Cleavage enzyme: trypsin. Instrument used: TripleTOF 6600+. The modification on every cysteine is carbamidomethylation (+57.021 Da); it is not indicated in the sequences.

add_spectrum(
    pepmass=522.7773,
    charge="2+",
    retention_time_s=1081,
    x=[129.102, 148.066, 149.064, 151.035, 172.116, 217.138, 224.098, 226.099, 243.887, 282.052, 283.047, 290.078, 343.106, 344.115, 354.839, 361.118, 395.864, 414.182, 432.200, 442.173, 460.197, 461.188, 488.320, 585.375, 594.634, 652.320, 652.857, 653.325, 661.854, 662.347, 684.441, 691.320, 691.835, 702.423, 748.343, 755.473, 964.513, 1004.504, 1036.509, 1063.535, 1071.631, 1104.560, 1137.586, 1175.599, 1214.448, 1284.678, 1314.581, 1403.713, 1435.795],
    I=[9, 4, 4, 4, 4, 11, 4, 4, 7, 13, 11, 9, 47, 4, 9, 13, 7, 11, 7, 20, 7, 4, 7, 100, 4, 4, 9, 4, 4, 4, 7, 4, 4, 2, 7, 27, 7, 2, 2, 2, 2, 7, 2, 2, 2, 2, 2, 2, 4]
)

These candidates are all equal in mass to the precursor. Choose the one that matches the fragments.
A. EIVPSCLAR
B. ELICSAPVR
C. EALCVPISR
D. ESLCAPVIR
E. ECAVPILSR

E, i.e. ECAVPILSR. Matched b and y ions stand at 0 for A, 0 for B, 0 for C, 0 for D and 6 for E.

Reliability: confident
Ion assignments: 290.078 b2 | 343.106 b3-H2O | 361.118 b3 | 442.173 b4-H2O | 488.320 y4 | 585.375 y5 | 652.320 b6-H2O | 684.441 y6 | 755.473 y7